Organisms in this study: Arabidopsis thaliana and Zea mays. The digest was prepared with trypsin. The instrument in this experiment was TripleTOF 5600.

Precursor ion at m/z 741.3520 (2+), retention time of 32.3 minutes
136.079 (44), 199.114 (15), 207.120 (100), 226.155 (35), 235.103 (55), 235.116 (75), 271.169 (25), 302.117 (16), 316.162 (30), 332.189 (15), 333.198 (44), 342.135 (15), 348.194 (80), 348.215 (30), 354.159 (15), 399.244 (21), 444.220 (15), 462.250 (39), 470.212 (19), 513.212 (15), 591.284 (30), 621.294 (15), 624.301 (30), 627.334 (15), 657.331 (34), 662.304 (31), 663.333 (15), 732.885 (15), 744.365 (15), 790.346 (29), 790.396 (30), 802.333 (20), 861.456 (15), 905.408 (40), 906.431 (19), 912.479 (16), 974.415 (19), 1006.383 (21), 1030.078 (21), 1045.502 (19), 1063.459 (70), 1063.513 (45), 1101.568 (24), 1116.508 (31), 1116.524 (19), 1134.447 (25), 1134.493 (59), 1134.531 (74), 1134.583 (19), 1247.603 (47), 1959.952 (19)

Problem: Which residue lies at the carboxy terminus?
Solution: That is lysine (K).

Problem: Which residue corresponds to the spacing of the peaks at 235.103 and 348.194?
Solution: The peaks are 113.091 apart, matching leucine or isoleucine (L/I) with residue mass 113.084.

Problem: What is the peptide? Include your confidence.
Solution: AYLAGTDGAAEEWK, 0.99

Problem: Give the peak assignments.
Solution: 207.12 -> a2 | 348.19 -> b3 | 1063.46 -> y10 | 1134.49 -> y11 | 235.10 -> b2 | 1247.60 -> y12 | 136.08 -> imm Y | 333.20 -> y2 | 905.41 -> y8 | 462.25 -> y3 | 662.30 -> y5 | 1116.51 -> y11-H2O | 591.28 -> y4 | 316.16 -> y2-NH3 | 624.30 -> y12++ | 790.40 -> y7 | 1045.50 -> y10-H2O | 444.22 -> y3-H2O

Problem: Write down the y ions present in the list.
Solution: y2, y3, y4, y5, y7, y8, y10, y11 and y12.

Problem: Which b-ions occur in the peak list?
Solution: b2 and b3.